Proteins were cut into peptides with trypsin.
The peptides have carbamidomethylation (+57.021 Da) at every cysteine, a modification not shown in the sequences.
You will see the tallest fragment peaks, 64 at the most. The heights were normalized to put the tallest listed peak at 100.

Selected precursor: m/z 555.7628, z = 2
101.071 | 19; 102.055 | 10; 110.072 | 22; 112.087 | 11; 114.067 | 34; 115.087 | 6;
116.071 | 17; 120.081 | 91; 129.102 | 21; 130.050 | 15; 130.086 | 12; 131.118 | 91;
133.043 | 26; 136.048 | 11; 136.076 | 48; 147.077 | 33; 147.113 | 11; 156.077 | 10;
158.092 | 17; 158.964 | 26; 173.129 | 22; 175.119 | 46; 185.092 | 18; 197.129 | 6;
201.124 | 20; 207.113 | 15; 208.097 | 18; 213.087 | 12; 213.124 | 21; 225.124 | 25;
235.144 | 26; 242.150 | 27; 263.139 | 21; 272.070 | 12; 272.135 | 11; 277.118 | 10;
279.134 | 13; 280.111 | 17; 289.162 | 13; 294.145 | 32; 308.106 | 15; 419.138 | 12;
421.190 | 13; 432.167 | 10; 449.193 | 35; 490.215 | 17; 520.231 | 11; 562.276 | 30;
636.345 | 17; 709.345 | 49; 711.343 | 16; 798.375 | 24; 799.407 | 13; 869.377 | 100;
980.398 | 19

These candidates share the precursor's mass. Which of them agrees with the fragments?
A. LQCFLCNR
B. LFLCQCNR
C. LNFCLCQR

Candidate A, LQCFLCNR. Matched b and y ions: 7 for A, 3 for B and 1 for C.

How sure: 0.99
Assigned peaks: 869.377: y(6), 120.081: immonium F, 709.345: y(5), 175.119: y(1), 449.193: y(3), 562.276: y(4), 242.150: b(2), 133.043: immonium C(cam), 225.124: b(2)-NH3, 101.071: immonium Q, 980.398: y(7)-NH3, 158.092: y(1)-NH3, 289.162: y(2), 421.190: int CFL, 112.087: immonium R-NH3, 272.135: y(2)-NH3, 432.167: y(3)-NH3